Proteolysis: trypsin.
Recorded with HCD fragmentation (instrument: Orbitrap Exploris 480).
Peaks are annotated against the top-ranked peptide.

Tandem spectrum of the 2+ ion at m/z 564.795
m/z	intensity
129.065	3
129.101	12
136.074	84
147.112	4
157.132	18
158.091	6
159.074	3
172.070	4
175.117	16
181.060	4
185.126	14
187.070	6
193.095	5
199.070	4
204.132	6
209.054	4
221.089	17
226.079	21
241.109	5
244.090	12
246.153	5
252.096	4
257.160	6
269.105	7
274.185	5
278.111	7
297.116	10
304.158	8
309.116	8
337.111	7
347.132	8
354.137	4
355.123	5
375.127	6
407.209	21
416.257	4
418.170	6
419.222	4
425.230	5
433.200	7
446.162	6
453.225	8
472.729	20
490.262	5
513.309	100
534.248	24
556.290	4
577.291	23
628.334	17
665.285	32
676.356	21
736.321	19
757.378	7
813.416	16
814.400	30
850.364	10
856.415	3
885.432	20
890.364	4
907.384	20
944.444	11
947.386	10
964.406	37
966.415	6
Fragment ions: 577.291 -> y7+, 407.209 -> y9++, 676.356 -> y8+, 472.729 -> y10++, 157.132 -> a2+, 813.416 -> y9+, 185.126 -> b2+, 129.101 -> y1-H2O+, 944.444 -> y10+, 453.225 -> b4+, 204.132 -> y2+, 425.230 -> a4+, 490.262 -> y6+, 147.112 -> y1+, 419.222 -> y5+
Call: AIMHVSAGGTGK
Posterior probability: 0.99
Modified residues: none; Explained intensity: 23%; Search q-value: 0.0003; Order not shown by the fragments: A1-I2, G8-T10
Probably mixed in: YGGNAMTEER, charge 2, m/z 564.24; its peaks: 175.117 -> y1+, 221.089 -> b2+, 278.111 -> b3+, 304.158 -> y2+, 433.200 -> y3+, 534.248 -> y4+, 665.285 -> y5+, 736.321 -> y6+, 850.364 -> y7+, 907.384 -> y8+, 964.406 -> y9+